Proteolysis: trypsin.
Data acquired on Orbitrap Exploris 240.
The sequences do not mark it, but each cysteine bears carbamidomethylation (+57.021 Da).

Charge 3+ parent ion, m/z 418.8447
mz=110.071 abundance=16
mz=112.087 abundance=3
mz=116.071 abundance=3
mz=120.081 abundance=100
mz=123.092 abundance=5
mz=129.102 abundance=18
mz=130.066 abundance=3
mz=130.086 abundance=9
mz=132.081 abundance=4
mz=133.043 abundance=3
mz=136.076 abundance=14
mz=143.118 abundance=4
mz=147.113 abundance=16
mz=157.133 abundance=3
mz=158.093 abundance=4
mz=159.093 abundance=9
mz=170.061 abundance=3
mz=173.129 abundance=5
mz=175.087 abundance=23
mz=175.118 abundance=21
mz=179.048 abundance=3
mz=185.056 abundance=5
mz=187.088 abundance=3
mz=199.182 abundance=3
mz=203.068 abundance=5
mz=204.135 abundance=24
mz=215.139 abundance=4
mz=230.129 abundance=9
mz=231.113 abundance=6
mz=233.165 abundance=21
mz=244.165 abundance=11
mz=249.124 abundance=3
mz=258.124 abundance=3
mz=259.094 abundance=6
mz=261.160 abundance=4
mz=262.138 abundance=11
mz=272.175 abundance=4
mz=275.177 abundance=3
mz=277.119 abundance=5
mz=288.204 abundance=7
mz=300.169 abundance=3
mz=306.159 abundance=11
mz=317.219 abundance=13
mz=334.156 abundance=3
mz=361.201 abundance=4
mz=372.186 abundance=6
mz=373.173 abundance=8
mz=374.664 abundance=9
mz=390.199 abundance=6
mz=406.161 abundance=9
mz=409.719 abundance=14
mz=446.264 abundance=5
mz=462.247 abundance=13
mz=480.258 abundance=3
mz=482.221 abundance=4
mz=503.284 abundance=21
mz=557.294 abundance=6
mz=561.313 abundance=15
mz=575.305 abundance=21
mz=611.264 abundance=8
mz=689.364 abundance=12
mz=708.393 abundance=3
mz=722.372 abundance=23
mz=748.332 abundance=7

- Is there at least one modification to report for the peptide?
  None to report.

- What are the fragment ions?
  y1 (175.118) | y3 (482.221) | y4 (611.264) | y5 (748.332) | y5(2+) (374.664) | y1-17 (158.093) | a2 (203.068) | H immonium (110.071) | R-17 immonium (112.087) | F immonium (120.081) | C(cam) immonium (133.043) | Y immonium (136.076)

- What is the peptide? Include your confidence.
  DDYIHEFCR [very high, 99%]
Another precursor seems to contribute: LFEELGK, 2+, precursor 418.23. Ions: y1 (147.113) | y2 (204.135) | b2 (261.160) | y3 (317.219) | y4 (446.264) | y5 (575.305) | y6 (722.372)